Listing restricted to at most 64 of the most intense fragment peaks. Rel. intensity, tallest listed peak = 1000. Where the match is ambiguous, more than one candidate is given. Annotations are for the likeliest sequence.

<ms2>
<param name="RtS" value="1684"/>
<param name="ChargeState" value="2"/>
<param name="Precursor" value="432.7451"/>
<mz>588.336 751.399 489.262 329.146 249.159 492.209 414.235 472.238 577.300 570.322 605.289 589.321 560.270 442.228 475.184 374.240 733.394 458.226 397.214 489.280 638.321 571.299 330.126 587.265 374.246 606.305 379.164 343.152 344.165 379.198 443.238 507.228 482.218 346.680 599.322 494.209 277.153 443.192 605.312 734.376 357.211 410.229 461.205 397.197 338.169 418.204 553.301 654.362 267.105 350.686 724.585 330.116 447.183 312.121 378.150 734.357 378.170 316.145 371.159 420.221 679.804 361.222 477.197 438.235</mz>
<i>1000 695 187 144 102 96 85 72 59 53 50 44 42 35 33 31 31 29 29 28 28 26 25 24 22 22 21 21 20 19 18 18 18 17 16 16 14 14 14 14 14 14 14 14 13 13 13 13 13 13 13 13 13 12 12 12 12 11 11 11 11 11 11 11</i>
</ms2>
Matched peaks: {"y3+ +NIK": 374.240, "y4+ +D": 489.262, "y5+ +V": 588.336, "y6+ +Y": 751.399, "b2+ +LY": 277.153, "b5+ +VDN": 605.289, "y3-NH3+": 357.211, "y4-NH3+": 472.238, "y5-H2O+": 570.322, "y5-NH3+": 571.299, "y6-H2O+": 733.394, "y6-NH3+": 734.376, "a2+": 249.159, "a5+": 577.300, "int. VDN": 329.146, "int. VDNI": 442.228, "int. YVDN": 492.209}
Hits:
1. LYVDNIK	99%
Mods: none
Theoretical neutral mass: 863.4753 Da
Precursor error: +0.4 ppm
Order taken from the database: I6-K7

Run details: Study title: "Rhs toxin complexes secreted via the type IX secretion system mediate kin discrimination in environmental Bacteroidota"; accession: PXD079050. Taxon: Chryseobacterium nematophagum. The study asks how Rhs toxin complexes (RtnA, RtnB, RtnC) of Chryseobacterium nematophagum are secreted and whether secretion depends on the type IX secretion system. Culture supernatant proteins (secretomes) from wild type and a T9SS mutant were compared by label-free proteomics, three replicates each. Experimental condition: material: culture supernatant (secreted proteins); genotype: wild type; time: overnight culture; extract: TCA precipitation. Peptides were generated by digestion with trypsin. Recorded on timsTOF HT.